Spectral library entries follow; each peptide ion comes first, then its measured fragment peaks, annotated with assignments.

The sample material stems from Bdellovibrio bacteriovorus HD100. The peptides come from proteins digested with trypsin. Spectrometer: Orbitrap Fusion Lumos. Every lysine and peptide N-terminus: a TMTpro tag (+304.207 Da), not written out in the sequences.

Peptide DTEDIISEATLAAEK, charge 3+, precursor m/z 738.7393
1718.103:4,1361.672:10 = b10-18,1320.765:7,1319.764:4
1316.746:8,1207.602:5 = b8,1189.585:4 = b8-18,1155.850:3
1129.571:3,1078.559:14 = b7,1060.550:12 = b7-18,1027.573:4
991.524:68 = b6,936.564:9 = y6,878.441:100 = b5,877.438:6
835.520:8 = y5,765.357:91 = b4,764.353:3,745.366:6
723.881:4,722.436:50 = y4,690.346:9,681.337:8
651.398:64 = y3,639.825:4,637.390:3,619.353:8
604.304:4,595.298:8,591.355:7,580.362:46 = y2
562.351:6 = y2-18,539.782:23,530.776:34,496.267:31
465.550:3,451.319:45 = y1,439.726:28,438.251:4
433.271:6,420.240:8 = b1,418.299:4,388.287:6
371.156:22,364.041:3,357.269:3,323.224:4
312.155:3,305.213:9 = intact tag,303.782:3,296.197:6
288.118:5 = int(SEA),284.123:7,266.112:4,243.389:3
230.170:7,226.830:33,226.814:39,217.082:12 = int(SE)
201.123:5 = int(IS)
Assignment confidence: near certain, 99%

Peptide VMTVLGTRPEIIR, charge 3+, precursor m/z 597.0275
1460.839:4,1459.838:4,1431.839:5,1428.835:3
1426.829:4,1386.792:5,1368.762:13 = y12-17,1326.764:3
1238.729:9 = y11-17 M+1,1237.732:7 = y11-17,1230.664:4,1137.680:7 = y10-17 M+1
1136.679:5 = y10-17,1037.609:19 = y9-17,1012.611:3,994.610:4
942.556:5,924.524:33 = y8-17,817.478:100,816.976:86
815.970:77,814.969:69,814.467:29,808.474:22
794.489:10,793.972:7,780.961:8,780.457:8
751.939:13 = b11^2 M+1,751.440:11 = b11^2,737.945:8,735.439:18 = b4
695.398:23 = b10^2 M+1,694.898:18 = b10^2,693.897:14 = y12^2 M+1,693.399:10 = y12^2
636.369:30 = b3,627.381:36 = y5,618.358:12 = b3-18,591.358:4
582.685:10,581.849:9 = b8^2,577.352:5 = y10^2,535.322:11 = b2
528.322:4,468.277:5,404.282:17 = b1,401.286:17 = y3
376.289:4 = a1,351.208:3,340.186:4 = int(PEI),332.163:4 = int(MTV)
318.689:3,309.684:5,305.214:4 = intact tag,288.202:4 = y2
271.176:4 = y2-17,230.170:4,227.102:3,226.831:15
226.815:25,219.165:4,215.153:4,175.118:40 = y1
Assignment confidence: near certain, 99%